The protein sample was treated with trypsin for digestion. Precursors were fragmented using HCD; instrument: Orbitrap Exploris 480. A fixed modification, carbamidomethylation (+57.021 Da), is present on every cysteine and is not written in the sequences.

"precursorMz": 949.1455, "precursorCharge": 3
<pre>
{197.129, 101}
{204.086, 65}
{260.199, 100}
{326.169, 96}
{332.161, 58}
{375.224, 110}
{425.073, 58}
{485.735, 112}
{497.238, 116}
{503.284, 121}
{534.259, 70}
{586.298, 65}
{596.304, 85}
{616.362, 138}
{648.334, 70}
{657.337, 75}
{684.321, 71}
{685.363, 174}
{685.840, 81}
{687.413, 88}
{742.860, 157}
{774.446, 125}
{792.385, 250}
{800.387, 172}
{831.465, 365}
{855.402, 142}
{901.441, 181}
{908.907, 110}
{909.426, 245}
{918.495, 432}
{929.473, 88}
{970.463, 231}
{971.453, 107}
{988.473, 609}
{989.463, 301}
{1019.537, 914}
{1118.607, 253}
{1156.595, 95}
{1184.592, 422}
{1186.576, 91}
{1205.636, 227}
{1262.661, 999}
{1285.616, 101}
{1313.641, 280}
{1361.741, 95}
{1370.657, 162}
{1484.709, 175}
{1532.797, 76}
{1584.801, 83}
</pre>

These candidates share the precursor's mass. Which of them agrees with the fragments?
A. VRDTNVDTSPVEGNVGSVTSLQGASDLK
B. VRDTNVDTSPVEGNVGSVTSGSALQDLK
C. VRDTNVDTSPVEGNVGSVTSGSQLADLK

B fits best.

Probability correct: 99%
Fragment matches: 197.13 int. PV | 260.20 y2 | 375.22 y3 | 485.74 b9-H2O++ | 497.24 int. PVEGN | 503.28 y4 | 534.26 b10-H2O++ | 586.30 b5 | 596.30 int. PVEGNV | 616.36 y5 | 685.36 b6 | 685.84 b13++ | 687.41 y6 | 742.86 b14++ | 774.45 y7 | 792.39 b15++ | 800.39 b7 | 831.47 y8 | 855.40 b17-H2O++ | 901.44 b8 | 918.50 y9 | 929.47 y19++ | 970.46 b9-H2O | 971.45 b9-NH3 | 988.47 b9 | 1019.54 y10 | 1118.61 y11 | 1156.60 a11 | 1184.59 b11 | 1205.64 y12 | 1262.66 y13 | 1313.64 b12 | 1361.74 y14 | 1370.66 b13 | 1484.71 b14 | 1532.80 y16